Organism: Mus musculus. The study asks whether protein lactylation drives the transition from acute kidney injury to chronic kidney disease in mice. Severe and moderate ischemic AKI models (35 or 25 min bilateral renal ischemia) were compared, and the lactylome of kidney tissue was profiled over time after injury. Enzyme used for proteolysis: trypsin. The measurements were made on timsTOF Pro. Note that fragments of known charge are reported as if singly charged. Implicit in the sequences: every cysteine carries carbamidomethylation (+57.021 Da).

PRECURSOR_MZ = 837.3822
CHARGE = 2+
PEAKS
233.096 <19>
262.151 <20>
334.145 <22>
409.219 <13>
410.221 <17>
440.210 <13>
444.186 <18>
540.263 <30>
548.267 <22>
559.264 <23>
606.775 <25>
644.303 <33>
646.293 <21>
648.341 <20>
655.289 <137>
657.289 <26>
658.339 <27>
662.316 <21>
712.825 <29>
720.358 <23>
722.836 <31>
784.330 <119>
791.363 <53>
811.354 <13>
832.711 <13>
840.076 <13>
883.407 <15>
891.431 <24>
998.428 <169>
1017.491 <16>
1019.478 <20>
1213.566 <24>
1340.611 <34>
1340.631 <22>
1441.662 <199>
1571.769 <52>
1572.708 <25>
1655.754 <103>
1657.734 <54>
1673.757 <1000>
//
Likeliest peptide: TMTQK[hydroxyisobutyryl]DVEDMFSR
Confidence: 90%
Other contenders: none found
Intensity explained: 76%; Bond coverage: 11 of 12; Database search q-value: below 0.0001; Protein: ELAV-like protein 1 (Elavl1, P70372)
What each peak is:
- b2+, 233.096
- y2+, 262.151
- b3+, 334.145
- y3+, 409.219
- b4-H2O+, 444.186
- y4+, 540.263
- y9++, 606.775
- y5+, 655.289
- y11-NH3++, 712.825
- y6+, 784.330
- b6+, 791.363
- y7+, 883.407
- y8+, 998.428
- b8+, 1019.478
- y10+, 1340.611
- y11+, 1441.662
- y12+, 1572.708
- precursor+, 1673.757